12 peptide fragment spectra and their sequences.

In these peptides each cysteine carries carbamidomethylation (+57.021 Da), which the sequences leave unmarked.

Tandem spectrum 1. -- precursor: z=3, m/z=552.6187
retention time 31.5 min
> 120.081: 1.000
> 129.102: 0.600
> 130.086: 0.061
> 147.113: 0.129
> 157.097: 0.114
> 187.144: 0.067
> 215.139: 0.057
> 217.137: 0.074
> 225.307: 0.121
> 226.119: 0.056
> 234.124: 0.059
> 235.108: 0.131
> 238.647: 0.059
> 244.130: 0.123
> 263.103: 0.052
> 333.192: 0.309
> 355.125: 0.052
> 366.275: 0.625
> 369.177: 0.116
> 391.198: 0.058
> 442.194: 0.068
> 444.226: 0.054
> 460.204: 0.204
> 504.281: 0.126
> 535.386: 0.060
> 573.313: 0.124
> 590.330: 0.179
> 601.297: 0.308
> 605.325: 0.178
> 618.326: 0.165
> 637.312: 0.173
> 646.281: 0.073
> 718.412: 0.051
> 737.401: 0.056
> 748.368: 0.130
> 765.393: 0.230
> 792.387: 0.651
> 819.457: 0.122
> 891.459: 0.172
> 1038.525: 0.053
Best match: KDFINFVSDKEWK, probability 99%
Mods: none
Bond coverage: 9 of 12
Species: Mus musculus
Order not shown by the fragments: K1-D2, S8-D9, K10-E11
Ions assigned:
- 147.113: y1
- 333.192: y2
- 590.330: y4
- 792.387: y6
- 891.459: y7
- 1038.525: y8
- 244.130: b2
- 391.198: b3
- 504.281: b4
- 618.326: b5
- 765.393: b6
- 129.102: y1-H2O
- 130.086: y1-NH3
- 444.226: y3-H2O
- 226.119: b2-H2O
- 601.297: b5-NH3
- 748.368: b6-NH3
- 737.401: a6
- 235.108: internal DF-CO
- 263.103: internal DF
- 460.204: internal SDKE
- 120.081: imm(F)

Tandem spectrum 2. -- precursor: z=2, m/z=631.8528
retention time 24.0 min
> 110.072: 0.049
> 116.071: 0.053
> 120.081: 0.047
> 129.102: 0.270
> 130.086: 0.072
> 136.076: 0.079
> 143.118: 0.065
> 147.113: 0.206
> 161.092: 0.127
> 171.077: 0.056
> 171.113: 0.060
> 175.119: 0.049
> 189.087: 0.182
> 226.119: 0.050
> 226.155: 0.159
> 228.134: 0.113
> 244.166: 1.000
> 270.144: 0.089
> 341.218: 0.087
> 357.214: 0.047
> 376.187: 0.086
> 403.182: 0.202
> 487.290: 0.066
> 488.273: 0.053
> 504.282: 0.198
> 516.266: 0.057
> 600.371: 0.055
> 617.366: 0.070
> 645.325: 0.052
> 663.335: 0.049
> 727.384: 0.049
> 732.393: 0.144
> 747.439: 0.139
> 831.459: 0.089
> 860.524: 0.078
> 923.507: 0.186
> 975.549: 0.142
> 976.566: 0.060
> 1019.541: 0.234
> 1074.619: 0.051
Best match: TSVDIFIKDPK, probability 99%
Mods: none
Bond coverage: 8 of 10
Species: Mus musculus
Order not shown by the fragments: T1-S2, K8-D9
Ions assigned:
- 147.113: y1
- 244.166: y2
- 487.290: y4
- 600.371: y5
- 747.439: y6
- 860.524: y7
- 975.549: y8
- 1074.619: y9
- 189.087: b2
- 403.182: b4
- 516.266: b5
- 663.335: b6
- 1019.541: b9
- 129.102: y1-H2O
- 130.086: y1-NH3
- 226.155: y2-H2O
- 171.077: b2-H2O
- 270.144: b3-H2O
- 645.325: b6-H2O
- 161.092: a2
- 488.273: a5
- 357.214: internal IKD
- 376.187: internal DIF
- 504.282: internal FIKD
- 120.081: imm(F)

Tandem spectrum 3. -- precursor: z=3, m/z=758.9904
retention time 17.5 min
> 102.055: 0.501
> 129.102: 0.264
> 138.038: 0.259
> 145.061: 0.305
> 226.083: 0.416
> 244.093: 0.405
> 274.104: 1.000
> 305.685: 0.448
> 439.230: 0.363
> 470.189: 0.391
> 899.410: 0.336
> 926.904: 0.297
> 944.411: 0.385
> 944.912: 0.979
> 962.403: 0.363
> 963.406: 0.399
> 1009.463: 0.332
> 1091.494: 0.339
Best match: SGENPEQDEAQKNFM(+15.99)DTYR, probability 90%
Mods: oxidation on M15
Bond coverage: 5 of 18
Species: Mus musculus
Order not shown by the fragments: S1-G2, P5-K12, N13-D16, T17-R19
Ions assigned:
- 439.230: y3
- 962.403: y7
- 944.411: y15^2
- 145.061: b2
- 274.104: b3
- 470.189: internal ENPE
- 102.055: imm(E)
- 963.406: y7 iso1

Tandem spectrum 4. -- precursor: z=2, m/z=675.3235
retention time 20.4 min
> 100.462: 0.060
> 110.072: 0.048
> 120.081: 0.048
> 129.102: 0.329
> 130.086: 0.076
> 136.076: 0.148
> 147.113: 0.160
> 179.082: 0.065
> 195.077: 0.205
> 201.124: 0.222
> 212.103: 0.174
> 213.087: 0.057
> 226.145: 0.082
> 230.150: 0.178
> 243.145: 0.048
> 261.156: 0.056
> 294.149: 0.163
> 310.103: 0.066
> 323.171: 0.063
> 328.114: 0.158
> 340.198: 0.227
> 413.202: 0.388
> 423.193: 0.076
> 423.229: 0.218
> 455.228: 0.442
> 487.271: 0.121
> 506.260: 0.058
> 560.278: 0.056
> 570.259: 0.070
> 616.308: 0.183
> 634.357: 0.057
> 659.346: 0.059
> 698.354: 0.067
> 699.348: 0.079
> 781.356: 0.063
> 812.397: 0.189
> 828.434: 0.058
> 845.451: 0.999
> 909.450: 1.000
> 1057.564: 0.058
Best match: (-17.03)-QTDIPNKFEM(+15.99)K, probability 99%
Mods: cyclisation to pyroglutamate on the N-terminus and oxidation on M10
Bond coverage: 9 of 10
Species: Mus musculus
Order not shown by the fragments: Q1-T2
Ions assigned:
- 147.113: y1
- 294.149: y2
- 423.193: y3
- 570.259: y4
- 698.354: y5
- 812.397: y6
- 909.450: y7
- 455.228: y7^2
- 213.087: b2
- 328.114: b3
- 129.102: y1-H2O
- 130.086: y1-NH3
- 230.150: y2-CH4SO
- 506.260: y4-CH4SO
- 634.357: y5-CH4SO
- 845.451: y7-CH4SO
- 423.229: y7-CH4SO^2
- 560.278: y9-H2O^2
- 195.077: b2-H2O
- 310.103: b3-H2O
- 212.103: internal PN
- 243.145: internal NK
- 340.198: internal PNK
- 616.308: internal PNKFE
- 120.081: imm(F)

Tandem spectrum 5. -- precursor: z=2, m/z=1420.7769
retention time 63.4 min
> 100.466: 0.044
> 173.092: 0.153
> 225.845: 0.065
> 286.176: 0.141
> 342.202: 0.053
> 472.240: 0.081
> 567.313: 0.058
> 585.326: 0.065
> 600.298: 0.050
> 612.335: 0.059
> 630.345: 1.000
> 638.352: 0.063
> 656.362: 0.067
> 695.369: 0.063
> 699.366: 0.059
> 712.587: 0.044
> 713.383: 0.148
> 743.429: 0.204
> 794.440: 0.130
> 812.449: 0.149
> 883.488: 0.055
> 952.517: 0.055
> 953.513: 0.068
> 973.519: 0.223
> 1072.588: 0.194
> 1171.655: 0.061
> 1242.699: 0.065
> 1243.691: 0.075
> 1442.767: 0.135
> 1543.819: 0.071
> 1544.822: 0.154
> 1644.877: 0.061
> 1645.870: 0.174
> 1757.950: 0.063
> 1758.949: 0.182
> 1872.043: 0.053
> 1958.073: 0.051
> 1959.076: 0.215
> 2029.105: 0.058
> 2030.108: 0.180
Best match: TALLDAAGVASLLTTAEAVVTEIPKEEK, probability 99%
Mods: none
Bond coverage: 17 of 27
Species: Mus musculus
Order not shown by the fragments: T1-A2, L4-A6, S11-L12, A16-E17, T21-E22, P24-K28
Ions assigned:
- 630.345: y5
- 743.429: y6
- 973.519: y8
- 1072.588: y9
- 1171.655: y10
- 1242.699: y11
- 1442.767: y13
- 1543.819: y14
- 1644.877: y15
- 1757.950: y16
- 1958.073: y18
- 2029.105: y19
- 173.092: b2
- 286.176: b3
- 585.326: b6
- 656.362: b7
- 713.383: b8
- 812.449: b9
- 883.488: b10
- 612.335: y5-H2O
- 567.313: b6-H2O
- 638.352: b7-H2O
- 695.369: b8-H2O
- 794.440: b9-H2O
- 952.517: b11-H2O
- 342.202: internal LLD
- 1243.691: y11 iso1

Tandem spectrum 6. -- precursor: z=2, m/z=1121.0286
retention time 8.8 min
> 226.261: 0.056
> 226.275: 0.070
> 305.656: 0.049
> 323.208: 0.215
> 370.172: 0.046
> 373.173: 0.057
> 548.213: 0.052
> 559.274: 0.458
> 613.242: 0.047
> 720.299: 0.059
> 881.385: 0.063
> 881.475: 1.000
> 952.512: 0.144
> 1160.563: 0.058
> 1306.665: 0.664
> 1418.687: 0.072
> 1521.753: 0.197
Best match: ATSGACTASQPQEAPPKPAEDK, probability 90%
Mods: only the fixed ones
Bond coverage: 6 of 21
Species: Mus musculus
Order not shown by the fragments: A1-C6, T7-A8, S9-Q10, P11-E13, P15-K17, P18-K22
Ions assigned:
- 559.274: y5
- 881.475: y8
- 952.512: y9
- 1306.665: y12
- 1521.753: y14
- 548.213: b6
- 720.299: b8
- 373.173: y3-H2O
- 370.172: b5-H2O
- 323.208: internal PPK

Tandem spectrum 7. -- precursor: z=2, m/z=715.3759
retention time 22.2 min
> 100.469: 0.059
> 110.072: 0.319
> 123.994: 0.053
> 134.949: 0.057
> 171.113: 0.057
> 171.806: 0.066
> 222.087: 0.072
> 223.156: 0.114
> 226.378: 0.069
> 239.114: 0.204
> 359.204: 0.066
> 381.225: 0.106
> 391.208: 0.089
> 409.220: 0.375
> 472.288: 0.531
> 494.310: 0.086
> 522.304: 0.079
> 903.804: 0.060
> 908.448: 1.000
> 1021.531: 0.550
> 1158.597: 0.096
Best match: GITHIGYTDLPSR, probability 99%
Mods: none
Bond coverage: 6 of 12
Species: Mus musculus
Order not shown by the fragments: G1-I2, G6-D9, P11-R13
Ions assigned:
- 359.204: y3
- 472.288: y4
- 908.448: y8
- 1021.531: y9
- 1158.597: y10
- 171.113: b2
- 409.220: b4
- 522.304: b5
- 391.208: b4-H2O
- 381.225: a4
- 494.310: a5
- 239.114: internal TH
- 110.072: imm(H)

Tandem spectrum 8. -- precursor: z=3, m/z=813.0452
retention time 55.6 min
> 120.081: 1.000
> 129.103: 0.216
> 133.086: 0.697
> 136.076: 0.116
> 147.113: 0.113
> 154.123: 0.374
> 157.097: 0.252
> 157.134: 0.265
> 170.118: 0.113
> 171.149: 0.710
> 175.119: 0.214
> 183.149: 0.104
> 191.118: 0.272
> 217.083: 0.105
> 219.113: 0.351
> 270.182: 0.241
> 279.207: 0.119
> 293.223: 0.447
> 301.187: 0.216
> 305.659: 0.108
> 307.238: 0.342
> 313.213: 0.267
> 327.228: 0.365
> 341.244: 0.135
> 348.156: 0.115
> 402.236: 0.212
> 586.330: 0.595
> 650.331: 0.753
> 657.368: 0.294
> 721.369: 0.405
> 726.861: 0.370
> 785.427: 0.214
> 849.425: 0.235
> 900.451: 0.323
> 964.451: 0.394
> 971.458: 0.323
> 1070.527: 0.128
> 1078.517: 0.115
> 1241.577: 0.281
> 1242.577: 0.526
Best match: AFEYNMQIFSELDQAGSM(+15.99)LAR, probability 90%
Mods: oxidation on M18
Bond coverage: 7 of 20
Species: Mus musculus
Order not shown by the fragments: A1-F2, Y4-L12, G16-A20
Ions assigned:
- 175.119: y1
- 650.331: y6
- 721.369: y7
- 849.425: y8
- 964.451: y9
- 219.113: b2
- 348.156: b3
- 586.330: y6-CH4SO
- 657.368: y7-CH4SO
- 785.427: y8-CH4SO
- 900.451: y9-CH4SO
- 191.118: a2
- 120.081: imm(F)
- 136.076: imm(Y)

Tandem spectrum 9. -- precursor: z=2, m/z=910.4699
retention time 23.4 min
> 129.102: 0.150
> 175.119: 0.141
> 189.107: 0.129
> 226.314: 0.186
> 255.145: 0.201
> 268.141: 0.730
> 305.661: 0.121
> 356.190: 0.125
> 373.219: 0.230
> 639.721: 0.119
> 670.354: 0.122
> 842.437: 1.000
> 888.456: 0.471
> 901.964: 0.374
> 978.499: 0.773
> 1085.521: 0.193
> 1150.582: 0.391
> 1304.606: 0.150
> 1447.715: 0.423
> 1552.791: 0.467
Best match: (-17.03)-QRPASLVQDTAPAETPR, probability 90%
Mods: cyclisation to pyroglutamate on the N-terminus
Bond coverage: 6 of 16
Species: Mus musculus
Order not shown by the fragments: Q1-R2, P3-V7, Q8-D9, T10-A11, P12-E14, T15-P16
Ions assigned:
- 175.119: y1
- 373.219: y3
- 670.354: y6
- 842.437: y8
- 1085.521: y10
- 1552.791: y15
- 268.141: b2
- 978.499: b9
- 1150.582: b11
- 1447.715: b14
- 255.145: y2-NH3
- 356.190: y3-NH3

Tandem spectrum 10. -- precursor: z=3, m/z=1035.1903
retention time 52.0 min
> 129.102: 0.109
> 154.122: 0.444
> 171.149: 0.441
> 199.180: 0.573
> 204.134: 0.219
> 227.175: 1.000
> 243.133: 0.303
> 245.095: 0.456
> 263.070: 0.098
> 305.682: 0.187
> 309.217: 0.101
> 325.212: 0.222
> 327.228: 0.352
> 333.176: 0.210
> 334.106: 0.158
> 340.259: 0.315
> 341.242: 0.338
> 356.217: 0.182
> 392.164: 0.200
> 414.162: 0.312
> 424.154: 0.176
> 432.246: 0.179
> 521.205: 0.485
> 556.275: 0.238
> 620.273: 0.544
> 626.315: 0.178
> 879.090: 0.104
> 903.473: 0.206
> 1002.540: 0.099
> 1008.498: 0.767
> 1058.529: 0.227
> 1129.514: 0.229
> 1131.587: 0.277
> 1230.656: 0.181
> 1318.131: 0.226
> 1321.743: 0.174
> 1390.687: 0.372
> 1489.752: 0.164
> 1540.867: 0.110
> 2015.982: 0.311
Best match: LLLEPM(+15.99)FEVPNSDIVCVEVDKEVVEGK, probability 99%
Mods: oxidation on M6
Bond coverage: 13 of 26
Species: Mus musculus
Order not shown by the fragments: P5-V9, P10-I14, D20-V23, G26-K27
Ions assigned:
- 204.134: y2
- 333.176: y3
- 432.246: y4
- 903.473: y8
- 1002.540: y9
- 1131.587: y10
- 1230.656: y11
- 1390.687: y12
- 1489.752: y13
- 2015.982: y18
- 1008.498: y18^2
- 1318.131: y23^2
- 227.175: b2
- 340.259: b3
- 129.102: y1-H2O
- 199.180: a2
- 243.133: internal LE
- 245.095: internal PM(+15.99)
- 356.217: internal LLE
- 392.164: internal PM(+15.99)F
- 414.162: internal PNSD
- 424.154: internal M(+15.99)FE
- 521.205: internal EPM(+15.99)F
- 620.273: internal PM(+15.99)FEV
- 626.315: internal PNSDIV

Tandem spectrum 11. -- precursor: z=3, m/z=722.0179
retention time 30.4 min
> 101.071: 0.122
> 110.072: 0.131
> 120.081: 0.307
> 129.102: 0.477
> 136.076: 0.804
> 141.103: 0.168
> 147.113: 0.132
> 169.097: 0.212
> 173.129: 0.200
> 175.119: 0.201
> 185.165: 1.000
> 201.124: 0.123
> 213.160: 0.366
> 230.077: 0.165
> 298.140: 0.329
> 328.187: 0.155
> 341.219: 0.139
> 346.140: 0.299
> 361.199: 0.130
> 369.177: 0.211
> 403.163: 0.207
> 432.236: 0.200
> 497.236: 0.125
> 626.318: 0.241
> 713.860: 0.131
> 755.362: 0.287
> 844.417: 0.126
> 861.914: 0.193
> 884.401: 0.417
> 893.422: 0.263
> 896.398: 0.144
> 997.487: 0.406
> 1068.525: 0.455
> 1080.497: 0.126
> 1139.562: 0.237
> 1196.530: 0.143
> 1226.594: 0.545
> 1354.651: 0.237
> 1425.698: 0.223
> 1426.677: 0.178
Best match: VIDNPAEAQSAALEEGHAWR, probability 99%
Mods: none
Bond coverage: 15 of 19
Species: Mus musculus
Order not shown by the fragments: V1-I2, P5-E7, G16-H17
Ions assigned:
- 175.119: y1
- 361.199: y2
- 432.236: y3
- 626.318: y5
- 755.362: y6
- 884.401: y7
- 997.487: y8
- 1068.525: y9
- 1139.562: y10
- 1226.594: y11
- 1354.651: y12
- 1425.698: y13
- 861.914: y16^2
- 213.160: b2
- 328.187: b3
- 369.177: y6-H2O^2
- 893.422: b18-H2O^2
- 185.165: a2
- 141.103: internal PA-CO
- 169.097: internal PA
- 230.077: internal DN
- 298.140: internal PAE
- 497.236: internal PAEAQ
- 101.071: imm(Q)
- 110.072: imm(H)

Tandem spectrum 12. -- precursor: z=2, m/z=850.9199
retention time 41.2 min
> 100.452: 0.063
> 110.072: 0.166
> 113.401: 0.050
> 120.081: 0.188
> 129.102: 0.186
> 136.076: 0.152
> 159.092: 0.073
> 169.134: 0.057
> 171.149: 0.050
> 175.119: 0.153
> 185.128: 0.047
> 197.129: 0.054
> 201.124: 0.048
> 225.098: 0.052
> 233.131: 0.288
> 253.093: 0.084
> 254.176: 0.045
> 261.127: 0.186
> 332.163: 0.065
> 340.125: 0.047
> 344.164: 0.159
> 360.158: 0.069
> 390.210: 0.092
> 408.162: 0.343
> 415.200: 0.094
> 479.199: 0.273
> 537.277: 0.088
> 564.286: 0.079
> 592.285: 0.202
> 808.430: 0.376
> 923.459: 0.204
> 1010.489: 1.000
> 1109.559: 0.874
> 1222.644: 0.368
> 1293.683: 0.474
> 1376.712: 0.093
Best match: M(+15.99)LM(+15.99)ALVSDSALFNTR, probability 99%
Mods: oxidation on M1 and oxidation on M3
Bond coverage: 10 of 14
Species: Mus musculus
Order not shown by the fragments: M1-L2, S9-L11, N13-T14
Ions assigned:
- 175.119: y1
- 390.210: y3
- 537.277: y4
- 808.430: y7
- 923.459: y8
- 1010.489: y9
- 1109.559: y10
- 1222.644: y11
- 1293.683: y12
- 261.127: b2
- 408.162: b3
- 479.199: b4
- 592.285: b5
- 1376.712: y13-CH4SO
- 197.129: b2-CH4SO
- 344.164: b3-CH4SO
- 415.200: b4-CH4SO
- 233.131: a2
- 564.286: a5
- 185.128: internal AL
- 332.163: internal LM(+15.99)A
- 120.081: imm(F)

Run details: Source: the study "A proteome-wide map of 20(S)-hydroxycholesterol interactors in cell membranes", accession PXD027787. Sampled organism(s): Mus musculus. The sample: strain: NIH3T3; material: cell lysate; extract: biotinylated 20(S)-hydroxycholesterol probe pulldown. The proteins were cleaved with trypsin. The method of fragmentation was HCD.